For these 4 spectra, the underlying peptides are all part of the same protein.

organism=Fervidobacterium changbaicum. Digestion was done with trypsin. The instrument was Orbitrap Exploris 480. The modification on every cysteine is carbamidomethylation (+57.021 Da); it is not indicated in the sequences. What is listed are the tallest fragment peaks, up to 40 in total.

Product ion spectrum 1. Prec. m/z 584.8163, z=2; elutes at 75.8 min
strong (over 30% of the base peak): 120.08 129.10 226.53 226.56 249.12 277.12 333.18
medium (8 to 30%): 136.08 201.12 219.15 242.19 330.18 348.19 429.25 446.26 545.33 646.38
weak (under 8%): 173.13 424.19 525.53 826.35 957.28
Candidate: FEFVTVIKGE - 0.99
Peaks accounted for: Imm-F at 120.08 | internal VT-CO at 173.13 | internal VT at 201.12 | internal IK at 242.19 | a2 at 249.12 | b2 at 277.12 | internal FVT-H2O at 330.18 | y3 at 333.18 | internal FVT at 348.19 | b3 at 424.19 | y4 at 446.26 | y5 at 545.33 | y6 at 646.38

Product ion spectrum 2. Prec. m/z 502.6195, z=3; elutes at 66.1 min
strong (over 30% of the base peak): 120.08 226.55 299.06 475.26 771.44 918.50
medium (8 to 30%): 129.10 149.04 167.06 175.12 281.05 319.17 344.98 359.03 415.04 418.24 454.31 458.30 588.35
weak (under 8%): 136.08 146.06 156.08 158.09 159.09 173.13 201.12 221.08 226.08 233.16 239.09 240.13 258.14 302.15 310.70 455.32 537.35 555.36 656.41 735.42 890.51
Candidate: RALLTTDFIGVSGR - 0.99
Peaks accounted for: Imm-F at 120.08 | y1-NH3 at 158.09 | y1 at 175.12 | y3-NH3 at 302.15 | y3 at 319.17 | y4 at 418.24 | b4 at 454.31 | y5 at 475.26 | b5-H2O at 537.35 | b5 at 555.36 | y6 at 588.35 | b6 at 656.41 | y7 at 735.42 | b7 at 771.44 | a8 at 890.51 | b8 at 918.50

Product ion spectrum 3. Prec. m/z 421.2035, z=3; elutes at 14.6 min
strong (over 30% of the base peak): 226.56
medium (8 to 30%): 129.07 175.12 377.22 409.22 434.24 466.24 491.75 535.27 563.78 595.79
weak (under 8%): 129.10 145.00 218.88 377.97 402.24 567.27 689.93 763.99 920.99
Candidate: AGSDNPEM[+15.9949]IRR - 0.99
Peaks accounted for: b2 at 129.07 | y1 at 175.12 | y6-CH4SO²⁺ at 377.22 | y6²⁺ at 409.22 | y7-CH4SO²⁺ at 434.24 | y7²⁺ at 466.24 | y9-CH4SO²⁺ at 535.27 | y10-CH4SO²⁺ at 563.78 | y9²⁺ at 567.27 | y10²⁺ at 595.79

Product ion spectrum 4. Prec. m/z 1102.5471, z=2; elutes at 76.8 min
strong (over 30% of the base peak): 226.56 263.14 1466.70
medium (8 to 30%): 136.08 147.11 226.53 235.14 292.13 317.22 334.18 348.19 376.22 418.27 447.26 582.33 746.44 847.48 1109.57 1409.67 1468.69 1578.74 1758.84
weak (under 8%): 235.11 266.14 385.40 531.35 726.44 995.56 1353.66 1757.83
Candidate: VYIAYQGGDQDFTSQLTAVK - 0.99
Peaks accounted for: Imm-Y at 136.08 | y1 at 147.11 | a2 at 235.14 | b2 at 263.14 | internal YQ at 292.13 | y3 at 317.22 | internal YIA at 348.19 | b3 at 376.22 | y4 at 418.27 | b4 at 447.26 | y5 at 531.35 | y7 at 746.44 | y8 at 847.48 | y10 at 1109.57 | y13 at 1409.67 | y14 at 1466.70 | y16 at 1757.83 | y16 M+1 at 1758.84

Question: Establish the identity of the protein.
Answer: Branched-chain amino acid ABC transporter substrate-binding protein (CBS1_07660, A0ABX5QSW6).

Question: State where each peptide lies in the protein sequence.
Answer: VYIAYQGGDQDFTSQLTAVK (192-211), AGSDNPEMIRR (318-328), RALLTTDFIGVSGR (328-341), FEFVTVIKGE (364-373).

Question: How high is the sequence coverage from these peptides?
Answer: The protein has 373 residues and they cover 54 of them (14%).